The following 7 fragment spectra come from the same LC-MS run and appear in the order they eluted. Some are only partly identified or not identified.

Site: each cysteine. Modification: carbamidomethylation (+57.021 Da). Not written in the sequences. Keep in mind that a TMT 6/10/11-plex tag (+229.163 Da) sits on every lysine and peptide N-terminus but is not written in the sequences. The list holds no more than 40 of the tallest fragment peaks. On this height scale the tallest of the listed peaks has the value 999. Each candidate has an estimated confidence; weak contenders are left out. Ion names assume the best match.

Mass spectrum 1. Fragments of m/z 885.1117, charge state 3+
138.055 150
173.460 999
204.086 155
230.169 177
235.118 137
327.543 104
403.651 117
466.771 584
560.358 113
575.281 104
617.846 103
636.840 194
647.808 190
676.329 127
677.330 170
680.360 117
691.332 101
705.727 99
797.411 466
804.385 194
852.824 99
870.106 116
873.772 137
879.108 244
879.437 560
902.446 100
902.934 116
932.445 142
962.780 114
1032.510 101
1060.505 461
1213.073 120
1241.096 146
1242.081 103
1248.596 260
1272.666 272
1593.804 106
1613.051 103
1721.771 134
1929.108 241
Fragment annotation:
  466.77 y6^2
  879.44 parent-NH3^3
  797.41 y12^2
  1060.51 b7
  1272.67 y9
  879.11 parent-H2O^3
  804.39 b5
  636.84 y9^2
  647.81 b9^2
  230.17 intact tag
  932.45 b6
  235.12 internal PH
  1721.77 b13
  676.33 b4
  680.36 y10^2
  560.36 y3
  1593.80 y12
  575.28 b3
  691.33 b10^2
  1032.51 a7
First choice: GCQTQQQPHSPQN[Deamidated]ESRPSK
Chance of being right: 90%
Competing matches: GCQTQQQPHSPQ[Deamidated]NESRPSK [5%]
These differ only in where the modification sits.
Organism: Homo sapiens

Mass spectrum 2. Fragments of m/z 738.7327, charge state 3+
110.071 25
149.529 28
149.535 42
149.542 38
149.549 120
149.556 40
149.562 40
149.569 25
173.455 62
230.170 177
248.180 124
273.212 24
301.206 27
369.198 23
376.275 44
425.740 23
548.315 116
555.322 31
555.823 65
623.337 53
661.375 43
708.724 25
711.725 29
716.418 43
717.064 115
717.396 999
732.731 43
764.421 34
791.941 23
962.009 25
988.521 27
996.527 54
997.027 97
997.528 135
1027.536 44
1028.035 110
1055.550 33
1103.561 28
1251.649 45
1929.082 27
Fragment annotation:
  717.40 parent-CH4SO^3
  230.17 intact tag
  548.32 y5^2
  623.34 y3
  376.28 y1
  732.73 parent-H2O^3
  301.21 b1
  273.21 a1
First choice: ATEGM[Oxidation]VVADKN[Deamidated]CSK
Chance of being right: 35%
Competing matches: ATEGM[Oxidation]VVADKNCSK selected as M+1 [5%]
Deamidation and a 13C precursor both add about 1 Da.

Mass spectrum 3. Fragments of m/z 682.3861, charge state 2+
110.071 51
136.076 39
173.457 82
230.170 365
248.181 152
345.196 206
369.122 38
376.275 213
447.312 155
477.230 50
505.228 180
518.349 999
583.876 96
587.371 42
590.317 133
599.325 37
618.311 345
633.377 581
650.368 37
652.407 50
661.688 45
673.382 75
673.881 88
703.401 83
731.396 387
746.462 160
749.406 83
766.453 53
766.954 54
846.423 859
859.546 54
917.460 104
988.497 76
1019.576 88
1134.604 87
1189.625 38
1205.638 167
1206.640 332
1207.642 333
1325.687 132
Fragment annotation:
  518.35 y3
  846.42 b5
  633.38 y4
  731.40 b4
  230.17 intact tag
  618.31 b3
  376.28 y1
  345.20 b1
  505.23 b2
  746.46 y5
  447.31 y2
  590.32 a3
  917.46 b6
  1019.58 y7
  673.88 parent-H2O^2 13C
  703.40 a4
  988.50 b7
  673.38 parent-H2O^2
  859.55 y6
  477.23 a2
First choice: DCLIN[Deamidated]AAK
Chance of being right: 99%
Competing matches: -
Organism: Homo sapiens

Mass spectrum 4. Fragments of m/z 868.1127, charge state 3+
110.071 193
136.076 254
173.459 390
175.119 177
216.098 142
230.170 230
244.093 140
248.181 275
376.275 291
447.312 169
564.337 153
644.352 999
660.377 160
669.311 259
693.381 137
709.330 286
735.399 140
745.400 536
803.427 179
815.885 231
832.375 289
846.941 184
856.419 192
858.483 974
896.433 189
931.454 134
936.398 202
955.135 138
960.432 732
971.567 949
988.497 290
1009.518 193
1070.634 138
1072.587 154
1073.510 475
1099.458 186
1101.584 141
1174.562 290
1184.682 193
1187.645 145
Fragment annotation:
  644.35 y6
  858.48 y8
  971.57 y9
  960.43 b5
  745.40 y7
  1073.51 b6
  1174.56 b7
  832.38 b4
  669.31 b3
  136.08 imm(Y)
  230.17 intact tag
  1184.68 y11
  1009.52 b6-CH4SO
  896.43 b5-CH4SO
  175.12 y1
  216.10 internal TN
  244.09 internal NE
  1070.63 y10
First choice: YM[Oxidation]EYQLTNENVILTPGPAFR selected as M+1
Chance of being right: 99%
Competing matches: -
Organism: Homo sapiens

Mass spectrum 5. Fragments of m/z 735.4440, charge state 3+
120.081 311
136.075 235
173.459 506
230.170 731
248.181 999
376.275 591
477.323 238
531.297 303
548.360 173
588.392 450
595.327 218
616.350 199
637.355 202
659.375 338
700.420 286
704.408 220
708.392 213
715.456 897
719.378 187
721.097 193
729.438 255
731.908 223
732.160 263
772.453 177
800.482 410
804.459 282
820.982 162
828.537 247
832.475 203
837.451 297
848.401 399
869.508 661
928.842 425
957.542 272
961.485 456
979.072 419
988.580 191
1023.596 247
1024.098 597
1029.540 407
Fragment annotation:
  230.17 intact tag
  979.07 b15^2
  1029.54 b8
  729.44 b5
  616.35 b4
First choice: GVETIANDVVSLATKAR selected as M+2
Chance of being right: 45%
Competing matches: -

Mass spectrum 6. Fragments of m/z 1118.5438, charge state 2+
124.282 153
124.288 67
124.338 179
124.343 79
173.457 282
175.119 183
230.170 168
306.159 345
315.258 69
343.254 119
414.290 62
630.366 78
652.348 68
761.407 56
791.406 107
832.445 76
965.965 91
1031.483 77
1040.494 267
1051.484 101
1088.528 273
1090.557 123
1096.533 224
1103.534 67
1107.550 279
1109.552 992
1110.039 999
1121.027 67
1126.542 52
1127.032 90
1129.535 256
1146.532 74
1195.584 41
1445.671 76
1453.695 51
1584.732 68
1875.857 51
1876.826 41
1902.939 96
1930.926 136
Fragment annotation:
  1110.04 parent-NH3^2
  306.16 y2
  175.12 y1
  230.17 intact tag
  1930.93 b16
  1090.56 y10
  343.25 b1
  791.41 y7
  1902.94 a16
  1445.67 b11
  1146.53 b8
  315.26 a1
  1584.73 y14
  652.35 b4
  414.29 b2
  1453.70 y13
First choice: IASEMAYEAVELTAAEMR with a sodium ion in place of a proton (+21.982 Da); the site is not settled
Chance of being right: 40%
Competing matches: -

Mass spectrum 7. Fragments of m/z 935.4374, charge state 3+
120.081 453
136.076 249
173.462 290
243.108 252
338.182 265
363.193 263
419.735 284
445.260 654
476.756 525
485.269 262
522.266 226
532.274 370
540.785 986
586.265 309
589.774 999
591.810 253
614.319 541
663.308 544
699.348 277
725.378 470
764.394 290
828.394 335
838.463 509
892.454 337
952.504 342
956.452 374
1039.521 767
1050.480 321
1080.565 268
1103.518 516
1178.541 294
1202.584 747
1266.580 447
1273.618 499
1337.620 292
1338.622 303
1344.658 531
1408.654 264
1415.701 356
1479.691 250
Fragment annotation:
  1039.52 y8-CH4SO
  1202.58 y9-CH4SO
  445.26 b2
  1344.66 y11-CH4SO
  1103.52 y8
  838.46 b6-H3PO4
  1273.62 y10-CH4SO
  725.38 b5-H3PO4
  120.08 imm(F)
  1266.58 y9
  956.45 y7
  1415.70 y12-CH4SO
  952.50 b7-H3PO4
  892.45 y7-CH4SO
  828.39 y6
  1050.48 b7
  586.27 y4
  1338.62 y10 13C
  1178.54 b8
  1337.62 y10
  764.39 y6-CH4SO
  699.35 y5
  1080.57 b8-H3PO4
  338.18 y2
  1408.65 y11
  243.11 internal NQ
  1479.69 y12
  136.08 imm(Y)
  522.27 y4-CH4SO
First choice: TNPS[Phospho]NINQFAAAYFQELTM[Oxidation]YR
Chance of being right: 95%
Competing matches: -
Organism: Homo sapiens

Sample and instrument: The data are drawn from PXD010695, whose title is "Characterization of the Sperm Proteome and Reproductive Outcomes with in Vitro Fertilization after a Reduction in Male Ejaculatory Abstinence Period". The biological source of the sample is Homo sapiens. Experimental condition: material: sperm from semen; clinical group: normal. The peptides come from proteins digested with trypsin. Acquisition details: instrument Orbitrap Fusion, fragmentation HCD.